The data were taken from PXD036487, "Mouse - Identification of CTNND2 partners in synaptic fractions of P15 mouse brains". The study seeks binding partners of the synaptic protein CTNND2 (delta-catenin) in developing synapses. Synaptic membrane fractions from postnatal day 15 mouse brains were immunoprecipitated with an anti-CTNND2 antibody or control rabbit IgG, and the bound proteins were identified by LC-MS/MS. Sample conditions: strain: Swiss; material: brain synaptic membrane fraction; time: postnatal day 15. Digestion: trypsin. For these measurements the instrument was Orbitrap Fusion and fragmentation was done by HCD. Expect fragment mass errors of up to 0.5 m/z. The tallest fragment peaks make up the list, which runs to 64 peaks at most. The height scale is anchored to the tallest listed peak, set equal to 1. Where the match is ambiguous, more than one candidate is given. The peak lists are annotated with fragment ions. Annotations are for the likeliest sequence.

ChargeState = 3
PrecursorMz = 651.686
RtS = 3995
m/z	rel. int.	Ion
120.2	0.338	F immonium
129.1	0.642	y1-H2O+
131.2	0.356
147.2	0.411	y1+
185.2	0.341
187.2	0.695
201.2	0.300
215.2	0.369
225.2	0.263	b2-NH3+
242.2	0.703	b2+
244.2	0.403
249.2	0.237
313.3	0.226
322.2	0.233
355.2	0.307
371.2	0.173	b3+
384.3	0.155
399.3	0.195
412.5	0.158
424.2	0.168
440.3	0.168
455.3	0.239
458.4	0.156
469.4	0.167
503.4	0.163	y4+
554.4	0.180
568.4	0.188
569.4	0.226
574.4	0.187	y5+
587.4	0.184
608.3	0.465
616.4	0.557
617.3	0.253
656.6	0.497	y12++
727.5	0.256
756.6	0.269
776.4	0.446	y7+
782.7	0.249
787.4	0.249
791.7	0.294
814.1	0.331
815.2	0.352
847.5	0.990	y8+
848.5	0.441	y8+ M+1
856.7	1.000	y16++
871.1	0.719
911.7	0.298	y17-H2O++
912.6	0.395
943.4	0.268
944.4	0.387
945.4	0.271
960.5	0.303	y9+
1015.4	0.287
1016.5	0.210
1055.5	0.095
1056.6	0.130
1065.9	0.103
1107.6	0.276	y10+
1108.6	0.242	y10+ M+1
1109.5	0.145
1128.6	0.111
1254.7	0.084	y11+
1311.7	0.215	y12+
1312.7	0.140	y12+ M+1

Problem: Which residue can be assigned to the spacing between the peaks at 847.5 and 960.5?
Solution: Observed 113.0, residue mass 113.1, matched to leucine or isoleucine (L/I).

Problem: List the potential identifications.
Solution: IQEGTLGFFIASDAKEVK, highly likely, 90%

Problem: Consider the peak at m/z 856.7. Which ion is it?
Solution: m/z 856.7, ion y16++, the last 16 residues (EGTLGFFIASDAKEVK), charge 2+.

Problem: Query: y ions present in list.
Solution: y1, y4, y5, y7, y8, y9, y10, y11, y12 and y16.